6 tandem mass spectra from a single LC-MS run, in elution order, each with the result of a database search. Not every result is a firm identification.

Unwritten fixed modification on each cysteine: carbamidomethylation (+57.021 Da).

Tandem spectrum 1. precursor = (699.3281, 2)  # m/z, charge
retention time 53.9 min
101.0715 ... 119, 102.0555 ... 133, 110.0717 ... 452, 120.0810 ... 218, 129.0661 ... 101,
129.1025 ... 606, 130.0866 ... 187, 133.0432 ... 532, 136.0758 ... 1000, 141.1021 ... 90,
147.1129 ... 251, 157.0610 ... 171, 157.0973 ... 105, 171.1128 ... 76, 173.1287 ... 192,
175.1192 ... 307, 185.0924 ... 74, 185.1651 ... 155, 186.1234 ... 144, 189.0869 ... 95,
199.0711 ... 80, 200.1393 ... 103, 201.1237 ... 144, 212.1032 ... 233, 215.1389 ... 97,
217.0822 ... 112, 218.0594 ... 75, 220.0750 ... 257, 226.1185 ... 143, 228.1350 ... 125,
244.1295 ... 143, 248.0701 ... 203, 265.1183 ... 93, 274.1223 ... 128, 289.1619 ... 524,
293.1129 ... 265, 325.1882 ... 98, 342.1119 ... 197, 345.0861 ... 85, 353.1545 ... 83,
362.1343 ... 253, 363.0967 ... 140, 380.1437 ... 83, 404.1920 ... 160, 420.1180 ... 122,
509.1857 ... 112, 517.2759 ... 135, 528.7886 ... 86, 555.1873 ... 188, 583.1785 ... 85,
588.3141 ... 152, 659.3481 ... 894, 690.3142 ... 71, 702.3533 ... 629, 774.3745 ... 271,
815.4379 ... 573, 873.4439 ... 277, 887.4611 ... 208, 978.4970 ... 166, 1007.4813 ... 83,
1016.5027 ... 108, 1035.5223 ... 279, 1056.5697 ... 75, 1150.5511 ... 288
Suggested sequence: DTYELDPSSVNR selected as M+2 - 99%
Peak annotations:
101.0715 ... 119 ?, 102.0555 ... 133 immonium E, 110.0717 ... 452 ?, 120.0810 ... 218 ?, 129.0661 ... 101 ?,
129.1025 ... 606 ?, 130.0866 ... 187 ?, 133.0432 ... 532 ?, 136.0758 ... 1000 immonium Y, 141.1021 ... 90 ?,
147.1129 ... 251 ?, 157.0610 ... 171 ?, 157.0973 ... 105 ?, 171.1128 ... 76 ?, 173.1287 ... 192 ?,
175.1192 ... 307 y1, 185.0924 ... 74 ?, 185.1651 ... 155 ?, 186.1234 ... 144 ?, 189.0869 ... 95 a2,
199.0711 ... 80 b2-H2O, 200.1393 ... 103 ?, 201.1237 ... 144 ?, 212.1032 ... 233 ?, 215.1389 ... 97 ?,
217.0822 ... 112 b2, 218.0594 ... 75 ?, 220.0750 ... 257 ?, 226.1185 ... 143 ?, 228.1350 ... 125 ?,
244.1295 ... 143 ?, 248.0701 ... 203 ?, 265.1183 ... 93 ?, 274.1223 ... 128 ?, 289.1619 ... 524 y2,
293.1129 ... 265 ?, 325.1882 ... 98 ?, 342.1119 ... 197 ?, 345.0861 ... 85 ?, 353.1545 ... 83 ?,
362.1343 ... 253 b3-H2O, 363.0967 ... 140 ?, 380.1437 ... 83 b3, 404.1920 ... 160 ?, 420.1180 ... 122 ?,
509.1857 ... 112 b4, 517.2759 ... 135 ?, 528.7886 ... 86 ?, 555.1873 ... 188 ?, 583.1785 ... 85 ?,
588.3141 ... 152 ?, 659.3481 ... 894 y6, 690.3142 ... 71 ?, 702.3533 ... 629 ?, 774.3745 ... 271 y7,
815.4379 ... 573 ?, 873.4439 ... 277 ?, 887.4611 ... 208 y8, 978.4970 ... 166 ?, 1007.4813 ... 83 ?,
1016.5027 ... 108 y9, 1035.5223 ... 279 ?, 1056.5697 ... 75 ?, 1150.5511 ... 288 ?

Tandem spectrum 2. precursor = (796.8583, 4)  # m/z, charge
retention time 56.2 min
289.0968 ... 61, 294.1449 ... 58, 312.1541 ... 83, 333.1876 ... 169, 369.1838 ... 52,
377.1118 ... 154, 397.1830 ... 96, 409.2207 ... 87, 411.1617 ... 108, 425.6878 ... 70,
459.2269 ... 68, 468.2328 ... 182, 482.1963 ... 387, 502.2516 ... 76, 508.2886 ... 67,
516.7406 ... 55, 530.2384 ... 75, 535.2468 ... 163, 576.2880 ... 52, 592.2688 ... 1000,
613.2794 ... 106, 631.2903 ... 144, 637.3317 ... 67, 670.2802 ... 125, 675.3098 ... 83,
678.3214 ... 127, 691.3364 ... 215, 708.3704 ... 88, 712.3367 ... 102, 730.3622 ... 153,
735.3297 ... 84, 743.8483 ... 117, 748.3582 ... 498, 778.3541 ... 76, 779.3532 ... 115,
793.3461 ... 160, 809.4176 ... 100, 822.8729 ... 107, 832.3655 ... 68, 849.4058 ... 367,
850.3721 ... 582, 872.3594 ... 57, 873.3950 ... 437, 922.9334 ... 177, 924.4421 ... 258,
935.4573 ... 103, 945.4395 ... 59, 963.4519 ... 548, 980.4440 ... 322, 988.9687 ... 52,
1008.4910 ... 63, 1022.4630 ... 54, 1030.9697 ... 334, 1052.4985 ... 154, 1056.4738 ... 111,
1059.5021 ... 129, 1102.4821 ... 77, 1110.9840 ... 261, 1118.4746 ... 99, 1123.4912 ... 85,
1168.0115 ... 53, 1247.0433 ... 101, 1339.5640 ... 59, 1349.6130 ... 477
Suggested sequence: TDGHAPVDGICTDVTSAHPSGCVTGVGSDSAR selected as M+1 - 99%
Peak annotations:
289.0968 ... 61 ?, 294.1449 ... 58 ?, 312.1541 ... 83 PVD internal, 333.1876 ... 169 y3, 369.1838 ... 52 ?,
377.1118 ... 154 CTD internal, 397.1830 ... 96 TSAH internal, 409.2207 ... 87 ?, 411.1617 ... 108 b4, 425.6878 ... 70 b9++,
459.2269 ... 68 ?, 468.2328 ... 182 ?, 482.1963 ... 387 b5, 502.2516 ... 76 ?, 508.2886 ... 67 ?,
516.7406 ... 55 ?, 530.2384 ... 75 ?, 535.2468 ... 163 y5, 576.2880 ... 52 ?, 592.2688 ... 1000 y6,
613.2794 ... 106 ?, 631.2903 ... 144 ?, 637.3317 ... 67 ?, 670.2802 ... 125 b13++, 675.3098 ... 83 y14++,
678.3214 ... 127 b7, 691.3364 ... 215 y7, 708.3704 ... 88 ?, 712.3367 ... 102 ?, 730.3622 ... 153 ?,
735.3297 ... 84 y15-NH3++, 743.8483 ... 117 ?, 748.3582 ... 498 y8, 778.3541 ... 76 ?, 779.3532 ... 115 y16++,
793.3461 ... 160 b8, 809.4176 ... 100 ?, 822.8729 ... 107 y17++, 832.3655 ... 68 b9-H2O, 849.4058 ... 367 y9,
850.3721 ... 582 b9, 872.3594 ... 57 ?, 873.3950 ... 437 y18++, 922.9334 ... 177 y19++, 924.4421 ... 258 ?,
935.4573 ... 103 a10, 945.4395 ... 59 b10-H2O, 963.4519 ... 548 b10, 980.4440 ... 322 y20++, 988.9687 ... 52 ?,
1008.4910 ... 63 ?, 1022.4630 ... 54 y21-NH3++, 1030.9697 ... 334 y21++, 1052.4985 ... 154 ?, 1056.4738 ... 111 ?,
1059.5021 ... 129 ?, 1102.4821 ... 77 ?, 1110.9840 ... 261 y22++, 1118.4746 ... 99 b22++, 1123.4912 ... 85 b11,
1168.0115 ... 53 b23++, 1247.0433 ... 101 b25++, 1339.5640 ... 59 b13, 1349.6130 ... 477 y14

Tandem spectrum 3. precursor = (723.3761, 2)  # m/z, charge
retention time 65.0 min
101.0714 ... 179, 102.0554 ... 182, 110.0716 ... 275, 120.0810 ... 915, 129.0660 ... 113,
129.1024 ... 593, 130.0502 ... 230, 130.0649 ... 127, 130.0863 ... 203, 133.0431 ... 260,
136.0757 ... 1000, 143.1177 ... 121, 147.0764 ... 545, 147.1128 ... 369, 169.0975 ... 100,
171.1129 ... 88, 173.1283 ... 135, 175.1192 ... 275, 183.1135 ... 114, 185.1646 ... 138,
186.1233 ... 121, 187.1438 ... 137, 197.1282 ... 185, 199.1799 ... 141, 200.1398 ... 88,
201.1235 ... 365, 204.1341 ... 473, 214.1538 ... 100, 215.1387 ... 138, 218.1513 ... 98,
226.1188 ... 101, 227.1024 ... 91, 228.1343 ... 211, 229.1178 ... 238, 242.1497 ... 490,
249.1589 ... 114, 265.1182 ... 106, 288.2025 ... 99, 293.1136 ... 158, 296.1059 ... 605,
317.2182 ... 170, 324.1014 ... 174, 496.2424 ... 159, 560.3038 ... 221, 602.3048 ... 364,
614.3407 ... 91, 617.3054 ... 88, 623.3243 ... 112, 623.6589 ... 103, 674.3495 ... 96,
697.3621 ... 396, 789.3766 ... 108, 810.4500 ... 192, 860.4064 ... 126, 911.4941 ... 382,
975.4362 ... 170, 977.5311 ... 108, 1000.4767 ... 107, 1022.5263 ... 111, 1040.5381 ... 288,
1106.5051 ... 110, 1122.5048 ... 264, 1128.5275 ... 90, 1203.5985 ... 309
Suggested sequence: AGIYETLHNELGK selected as M+1 - 70%; or AGIYETLHNEIGK selected as M+1 - 30%
Peak annotations (top candidate):
101.0714 ... 179 a2, 102.0554 ... 182 immonium E, 110.0716 ... 275 immonium H, 120.0810 ... 915 ?, 129.0660 ... 113 b2,
129.1024 ... 593 y1-H2O, 130.0502 ... 230 ?, 130.0649 ... 127 ?, 130.0863 ... 203 y1-NH3, 133.0431 ... 260 ?,
136.0757 ... 1000 immonium Y, 143.1177 ... 121 ?, 147.0764 ... 545 ?, 147.1128 ... 369 y1, 169.0975 ... 100 ?,
171.1129 ... 88 ?, 173.1283 ... 135 ?, 175.1192 ... 275 ?, 183.1135 ... 114 ?, 185.1646 ... 138 ?,
186.1233 ... 121 y2-H2O, 187.1438 ... 137 ?, 197.1282 ... 185 ?, 199.1799 ... 141 ?, 200.1398 ... 88 ?,
201.1235 ... 365 ?, 204.1341 ... 473 y2, 214.1538 ... 100 a3, 215.1387 ... 138 ?, 218.1513 ... 98 ?,
226.1188 ... 101 ?, 227.1024 ... 91 ?, 228.1343 ... 211 ?, 229.1178 ... 238 ?, 242.1497 ... 490 b3,
249.1589 ... 114 ?, 265.1182 ... 106 ?, 288.2025 ... 99 ?, 293.1136 ... 158 ?, 296.1059 ... 605 ?,
317.2182 ... 170 y3, 324.1014 ... 174 ?, 496.2424 ... 159 ?, 560.3038 ... 221 y5, 602.3048 ... 364 y10++,
614.3407 ... 91 ?, 617.3054 ... 88 ?, 623.3243 ... 112 ?, 623.6589 ... 103 ?, 674.3495 ... 96 ?,
697.3621 ... 396 y6, 789.3766 ... 108 ?, 810.4500 ... 192 y7, 860.4064 ... 126 ?, 911.4941 ... 382 y8,
975.4362 ... 170 ?, 977.5311 ... 108 ?, 1000.4767 ... 107 ?, 1022.5263 ... 111 y9-H2O, 1040.5381 ... 288 y9,
1106.5051 ... 110 ?, 1122.5048 ... 264 ?, 1128.5275 ... 90 b10, 1203.5985 ... 309 y10

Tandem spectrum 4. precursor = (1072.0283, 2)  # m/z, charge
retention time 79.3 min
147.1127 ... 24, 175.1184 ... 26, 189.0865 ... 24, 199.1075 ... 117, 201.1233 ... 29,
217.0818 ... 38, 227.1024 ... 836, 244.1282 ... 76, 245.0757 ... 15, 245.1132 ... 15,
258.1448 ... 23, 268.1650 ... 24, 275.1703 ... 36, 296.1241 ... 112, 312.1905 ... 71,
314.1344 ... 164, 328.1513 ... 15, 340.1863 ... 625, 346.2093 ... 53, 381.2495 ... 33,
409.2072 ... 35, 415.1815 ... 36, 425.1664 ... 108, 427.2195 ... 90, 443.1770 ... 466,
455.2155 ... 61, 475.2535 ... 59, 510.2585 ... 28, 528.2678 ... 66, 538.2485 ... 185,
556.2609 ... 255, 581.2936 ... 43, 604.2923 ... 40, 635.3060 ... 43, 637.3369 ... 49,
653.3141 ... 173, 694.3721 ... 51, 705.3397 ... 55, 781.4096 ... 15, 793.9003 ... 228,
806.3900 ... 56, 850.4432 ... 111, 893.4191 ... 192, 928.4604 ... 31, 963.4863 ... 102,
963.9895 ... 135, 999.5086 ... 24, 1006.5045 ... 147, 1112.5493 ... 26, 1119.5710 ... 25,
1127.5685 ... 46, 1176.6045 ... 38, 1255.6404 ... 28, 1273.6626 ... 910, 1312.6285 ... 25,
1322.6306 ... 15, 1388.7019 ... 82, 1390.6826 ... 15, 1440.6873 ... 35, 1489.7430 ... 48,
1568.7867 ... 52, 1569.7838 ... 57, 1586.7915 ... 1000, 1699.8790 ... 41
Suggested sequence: DTPELPTDPGLLSTTEEAQK selected as M+1 - 99%
Peak annotations:
147.1127 ... 24 y1, 175.1184 ... 26 ?, 189.0865 ... 24 a2, 199.1075 ... 117 TP internal, 201.1233 ... 29 LS internal,
217.0818 ... 38 b2, 227.1024 ... 836 PE internal, 244.1282 ... 76 ?, 245.0757 ... 15 ?, 245.1132 ... 15 ?,
258.1448 ... 23 y2-NH3, 268.1650 ... 24 PGL internal, 275.1703 ... 36 y2, 296.1241 ... 112 b3-H2O, 312.1905 ... 71 LPT internal,
314.1344 ... 164 b3, 328.1513 ... 15 TPE internal, 340.1863 ... 625 PEL internal, 346.2093 ... 53 y3, 381.2495 ... 33 PGLL internal,
409.2072 ... 35 ?, 415.1815 ... 36 a4, 425.1664 ... 108 b4-H2O, 427.2195 ... 90 LPTD internal, 443.1770 ... 466 b4,
455.2155 ... 61 ?, 475.2535 ... 59 y4, 510.2585 ... 28 ?, 528.2678 ... 66 a5, 538.2485 ... 185 b5-H2O,
556.2609 ... 255 b5, 581.2936 ... 43 PTDPGL internal, 604.2923 ... 40 y5, 635.3060 ... 43 b6-H2O, 637.3369 ... 49 y12++,
653.3141 ... 173 b6, 694.3721 ... 51 ?, 705.3397 ... 55 y6, 781.4096 ... 15 ?, 793.9003 ... 228 y15++,
806.3900 ... 56 y7, 850.4432 ... 111 y16++, 893.4191 ... 192 y8, 928.4604 ... 31 ?, 963.4863 ... 102 y18++,
963.9895 ... 135 y18++ 13C, 999.5086 ... 24 ?, 1006.5045 ... 147 y9, 1112.5493 ... 26 ?, 1119.5710 ... 25 ?,
1127.5685 ... 46 ?, 1176.6045 ... 38 y11, 1255.6404 ... 28 y12-H2O, 1273.6626 ... 910 y12, 1312.6285 ... 25 ?,
1322.6306 ... 15 ?, 1388.7019 ... 82 y13, 1390.6826 ... 15 ?, 1440.6873 ... 35 ?, 1489.7430 ... 48 y14,
1568.7867 ... 52 y15-H2O, 1569.7838 ... 57 y15-H2O 13C, 1586.7915 ... 1000 y15, 1699.8790 ... 41 y16

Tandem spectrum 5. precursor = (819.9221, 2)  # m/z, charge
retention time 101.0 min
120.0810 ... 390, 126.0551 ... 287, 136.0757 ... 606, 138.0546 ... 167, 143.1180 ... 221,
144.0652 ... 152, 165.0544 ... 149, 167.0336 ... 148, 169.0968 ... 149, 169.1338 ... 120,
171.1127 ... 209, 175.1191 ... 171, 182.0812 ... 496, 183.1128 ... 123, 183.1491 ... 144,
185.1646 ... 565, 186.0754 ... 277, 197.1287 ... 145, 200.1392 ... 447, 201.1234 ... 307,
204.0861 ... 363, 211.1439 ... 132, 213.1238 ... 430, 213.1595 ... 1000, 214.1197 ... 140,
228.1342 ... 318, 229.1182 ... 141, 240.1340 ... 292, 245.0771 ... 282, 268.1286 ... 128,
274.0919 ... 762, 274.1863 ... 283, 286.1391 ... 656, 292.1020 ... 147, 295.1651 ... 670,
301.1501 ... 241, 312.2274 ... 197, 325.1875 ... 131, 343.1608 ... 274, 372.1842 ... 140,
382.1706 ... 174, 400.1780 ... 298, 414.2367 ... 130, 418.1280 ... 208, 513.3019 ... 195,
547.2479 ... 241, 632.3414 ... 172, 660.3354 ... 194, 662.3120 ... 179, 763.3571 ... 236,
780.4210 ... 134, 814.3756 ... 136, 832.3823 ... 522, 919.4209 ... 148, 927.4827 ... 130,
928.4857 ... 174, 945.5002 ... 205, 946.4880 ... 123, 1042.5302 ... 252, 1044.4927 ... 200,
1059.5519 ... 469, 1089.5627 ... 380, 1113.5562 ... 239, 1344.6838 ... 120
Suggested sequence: IVVNSPSTFGGIGDLY - 90%
Peak annotations:
120.0810 ... 390 immonium F, 126.0551 ... 287 ?, 136.0757 ... 606 immonium Y, 138.0546 ... 167 ?, 143.1180 ... 221 ?,
144.0652 ... 152 ?, 165.0544 ... 149 ?, 167.0336 ... 148 ?, 169.0968 ... 149 ?, 169.1338 ... 120 ?,
171.1127 ... 209 ?, 175.1191 ... 171 ?, 182.0812 ... 496 y1, 183.1128 ... 123 ?, 183.1491 ... 144 ?,
185.1646 ... 565 a2, 186.0754 ... 277 ?, 197.1287 ... 145 ?, 200.1392 ... 447 ?, 201.1234 ... 307 ?,
204.0861 ... 363 ?, 211.1439 ... 132 ?, 213.1238 ... 430 ?, 213.1595 ... 1000 b2, 214.1197 ... 140 ?,
228.1342 ... 318 GGI internal, 229.1182 ... 141 ?, 240.1340 ... 292 ?, 245.0771 ... 282 ?, 268.1286 ... 128 PST-H2O internal,
274.0919 ... 762 ?, 274.1863 ... 283 ?, 286.1391 ... 656 PST internal, 292.1020 ... 147 ?, 295.1651 ... 670 y2,
301.1501 ... 241 VNS internal, 312.2274 ... 197 b3, 325.1875 ... 131 ?, 343.1608 ... 274 GIGD internal, 372.1842 ... 140 ?,
382.1706 ... 174 ?, 400.1780 ... 298 ?, 414.2367 ... 130 ?, 418.1280 ... 208 ?, 513.3019 ... 195 b5,
547.2479 ... 241 PSTFGG internal, 632.3414 ... 172 ?, 660.3354 ... 194 ?, 662.3120 ... 179 ?, 763.3571 ... 236 ?,
780.4210 ... 134 b8-H2O, 814.3756 ... 136 ?, 832.3823 ... 522 ?, 919.4209 ... 148 ?, 927.4827 ... 130 b9-H2O,
928.4857 ... 174 b9-NH3, 945.5002 ... 205 b9, 946.4880 ... 123 ?, 1042.5302 ... 252 b11-NH3, 1044.4927 ... 200 ?,
1059.5519 ... 469 b11, 1089.5627 ... 380 ?, 1113.5562 ... 239 ?, 1344.6838 ... 120 b14

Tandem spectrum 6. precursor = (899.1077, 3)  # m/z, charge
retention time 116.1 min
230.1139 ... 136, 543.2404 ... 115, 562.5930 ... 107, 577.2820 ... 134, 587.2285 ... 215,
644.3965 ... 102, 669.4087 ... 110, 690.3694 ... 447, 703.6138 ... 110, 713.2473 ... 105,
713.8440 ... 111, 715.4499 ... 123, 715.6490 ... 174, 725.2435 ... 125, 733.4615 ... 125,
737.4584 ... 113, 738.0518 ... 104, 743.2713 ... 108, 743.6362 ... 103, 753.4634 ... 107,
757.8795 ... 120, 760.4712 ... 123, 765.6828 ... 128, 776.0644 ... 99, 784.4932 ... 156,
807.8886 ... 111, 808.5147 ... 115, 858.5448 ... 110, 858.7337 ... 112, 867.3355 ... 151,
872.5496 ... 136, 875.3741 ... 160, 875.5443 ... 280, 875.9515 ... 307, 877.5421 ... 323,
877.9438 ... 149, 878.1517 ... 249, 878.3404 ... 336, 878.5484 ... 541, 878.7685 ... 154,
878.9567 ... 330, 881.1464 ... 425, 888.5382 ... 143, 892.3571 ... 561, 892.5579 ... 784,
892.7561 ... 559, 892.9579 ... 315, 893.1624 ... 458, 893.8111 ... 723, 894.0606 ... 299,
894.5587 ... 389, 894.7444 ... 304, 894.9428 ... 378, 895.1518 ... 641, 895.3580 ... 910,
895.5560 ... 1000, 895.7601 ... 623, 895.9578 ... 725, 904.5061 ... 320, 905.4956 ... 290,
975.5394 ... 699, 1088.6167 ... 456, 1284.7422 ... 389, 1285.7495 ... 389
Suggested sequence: DATSTEFDPETTNPVIATIISEDVK selected as M+2 - 90%
Peak annotations:
230.1139 ... 136 ?, 543.2404 ... 115 ?, 562.5930 ... 107 ?, 577.2820 ... 134 y5, 587.2285 ... 215 b6-H2O,
644.3965 ... 102 ?, 669.4087 ... 110 ?, 690.3694 ... 447 y6, 703.6138 ... 110 ?, 713.2473 ... 105 ?,
713.8440 ... 111 ?, 715.4499 ... 123 ?, 715.6490 ... 174 ?, 725.2435 ... 125 ?, 733.4615 ... 125 ?,
737.4584 ... 113 ?, 738.0518 ... 104 ?, 743.2713 ... 108 ?, 743.6362 ... 103 ?, 753.4634 ... 107 ?,
757.8795 ... 120 ?, 760.4712 ... 123 ?, 765.6828 ... 128 ?, 776.0644 ... 99 ?, 784.4932 ... 156 ?,
807.8886 ... 111 ?, 808.5147 ... 115 ?, 858.5448 ... 110 ?, 858.7337 ... 112 ?, 867.3355 ... 151 b8,
872.5496 ... 136 ?, 875.3741 ... 160 ?, 875.5443 ... 280 ?, 875.9515 ... 307 ?, 877.5421 ... 323 ?,
877.9438 ... 149 ?, 878.1517 ... 249 ?, 878.3404 ... 336 ?, 878.5484 ... 541 ?, 878.7685 ... 154 ?,
878.9567 ... 330 ?, 881.1464 ... 425 ?, 888.5382 ... 143 ?, 892.3571 ... 561 ?, 892.5579 ... 784 ?,
892.7561 ... 559 precursor-NH3+++, 892.9579 ... 315 ?, 893.1624 ... 458 ?, 893.8111 ... 723 ?, 894.0606 ... 299 ?,
894.5587 ... 389 ?, 894.7444 ... 304 ?, 894.9428 ... 378 ?, 895.1518 ... 641 ?, 895.3580 ... 910 ?,
895.5560 ... 1000 ?, 895.7601 ... 623 ?, 895.9578 ... 725 ?, 904.5061 ... 320 y8, 905.4956 ... 290 ?,
975.5394 ... 699 y9, 1088.6167 ... 456 y10, 1284.7422 ... 389 y12, 1285.7495 ... 389 y12 13C

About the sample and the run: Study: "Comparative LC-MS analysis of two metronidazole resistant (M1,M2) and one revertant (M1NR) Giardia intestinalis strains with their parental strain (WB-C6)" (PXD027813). The sample was taken from Giardia lamblia ATCC 50803. Proteomic comparison of two UV-mutagenesis-derived, in vitro selected metronidazole-resistant Giardia intestinalis lines (M1, M2) and a spontaneous sensitive revertant (M1NR) with their parental line WB-C6, to find changes underlying metronidazole resistance. Four replicates per line were grown without metronidazole; M1 was also grown with 20 µM metronidazole. Experimental condition: material: trophozoite cells; medium: TYI-S-33; strain: WB-C6; genotype: parental, metronidazole sensitive. Cleaved with trypsin. MS/MS on Q Exactive Plus, fragmentation by HCD.